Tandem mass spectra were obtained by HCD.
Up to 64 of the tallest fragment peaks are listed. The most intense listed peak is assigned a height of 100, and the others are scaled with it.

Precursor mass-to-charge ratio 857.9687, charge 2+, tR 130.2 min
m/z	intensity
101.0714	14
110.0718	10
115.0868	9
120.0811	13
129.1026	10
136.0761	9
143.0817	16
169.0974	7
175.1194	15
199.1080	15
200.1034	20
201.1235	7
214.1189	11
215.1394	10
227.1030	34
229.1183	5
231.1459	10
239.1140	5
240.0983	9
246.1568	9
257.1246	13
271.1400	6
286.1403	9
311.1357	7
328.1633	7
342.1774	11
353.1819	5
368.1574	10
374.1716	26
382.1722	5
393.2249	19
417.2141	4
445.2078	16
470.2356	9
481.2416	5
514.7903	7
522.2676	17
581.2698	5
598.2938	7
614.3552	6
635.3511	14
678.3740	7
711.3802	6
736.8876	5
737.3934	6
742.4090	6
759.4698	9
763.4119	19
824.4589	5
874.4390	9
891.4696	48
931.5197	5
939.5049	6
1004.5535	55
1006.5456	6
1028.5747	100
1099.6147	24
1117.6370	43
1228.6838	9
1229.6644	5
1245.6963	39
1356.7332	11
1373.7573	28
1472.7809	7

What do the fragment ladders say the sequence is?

The uncharged mass of the precursor at m/z 857.9687 (2+) is 1713.923 Da.

y series from the C-terminal end, starting value H2O + H+ (19.018):
y1 175.1194: +156.1016 = R
y2 246.1568: +71.0374 = A
y3 393.2249: +147.0681 = F
y4 522.2676: +129.0427 = E
y5 635.3511: +113.0835 = L/I
y6 763.4119: +128.0608 = Q
y7 891.4696: +128.0577 = Q
y8 1004.5535: +113.0839 = L/I
y9 1117.6370: +113.0835 = L/I
y10 1245.6963: +128.0593 = Q
y11 1373.7573: +128.0610 = Q
Intact peptide (MH+) less the final y ion: 341.17 = a gap that this step does not resolve

b ladder (N-terminus first), start = proton (1.007):
b2 143.0817: +142.0744 = a mass that would fit A + A
b3 214.1189: +71.0372 = A
b4 342.1774: +128.0585 = Q
b5 470.2356: +128.0582 = Q
b6 598.2938: +128.0582 = Q
b7 711.3802: +113.0864 = L/I
b8 824.4589: +113.0787 = L/I

So far the sequence reads [gap 142.0744]AQQQLLQQLEFAR, with masses in place of the unread parts. Leu and Ile weigh the same, so both are written L.

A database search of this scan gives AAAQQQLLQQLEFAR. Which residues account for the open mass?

- AA: calculated 142.074, observed 142.0744
Total: 1713.916 Da calculated, 1713.923 Da from the precursor.

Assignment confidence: 99%
Ions assigned: 101.0714 immonium Q | 115.0868 a2 | 120.0811 immonium F | 143.0817 b2 | 175.1194 y1 | 200.1034 internal AQ | 214.1189 b3 | 246.1568 y2 | 257.1246 internal QQ | 271.1400 internal AAQ | 328.1633 internal AQQ | 342.1774 b4 | 393.2249 y3 | 470.2356 b5 | 522.2676 y4 | 581.2698 b6-NH3 | 598.2938 b6 | 635.3511 y5 | 678.3740 y11-H2O++ | 711.3802 b7 | 742.4090 y12-H2O++ | 763.4119 y6 | 824.4589 b8 | 874.4390 y7-NH3 | 891.4696 y7 | 1004.5535 y8 | 1117.6370 y9 | 1245.6963 y10 | 1356.7332 y11-NH3 | 1373.7573 y11